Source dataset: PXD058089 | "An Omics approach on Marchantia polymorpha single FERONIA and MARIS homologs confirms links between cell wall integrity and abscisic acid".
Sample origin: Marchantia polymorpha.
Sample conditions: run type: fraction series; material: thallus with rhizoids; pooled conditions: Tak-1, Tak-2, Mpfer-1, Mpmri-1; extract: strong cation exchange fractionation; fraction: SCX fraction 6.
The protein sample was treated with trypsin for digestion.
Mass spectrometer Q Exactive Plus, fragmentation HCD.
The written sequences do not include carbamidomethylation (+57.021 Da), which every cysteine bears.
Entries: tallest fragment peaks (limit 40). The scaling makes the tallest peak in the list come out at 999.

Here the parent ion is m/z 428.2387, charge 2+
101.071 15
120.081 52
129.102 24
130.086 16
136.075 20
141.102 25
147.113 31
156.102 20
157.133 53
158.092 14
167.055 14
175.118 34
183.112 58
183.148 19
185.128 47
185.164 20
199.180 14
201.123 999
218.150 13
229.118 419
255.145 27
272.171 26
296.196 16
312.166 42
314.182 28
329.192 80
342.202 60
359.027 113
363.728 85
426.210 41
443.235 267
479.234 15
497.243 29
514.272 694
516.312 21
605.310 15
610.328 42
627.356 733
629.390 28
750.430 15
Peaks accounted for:
ion	m/z
internal-LA-CO	157.133
y1-NH3	158.092
y1	175.118
internal-LA	185.128
a2	201.123
b2	229.118
y2-NH3	255.145
y2	272.171
y3-NH3	312.166
y6^2	314.182
y3	329.192
b3	342.202
y4-NH3	426.210
y4	443.235
y5-NH3	497.243
y5	514.272
y6-NH3	610.328
y6	627.356
Proposed sequence: DLLANGPR (prob. 99%)
PTMs: none
Chemical formula: C36H62N12O12
Bonds covered: 6 of 7
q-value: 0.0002
Residues whose order the peaks leave open: D1-L2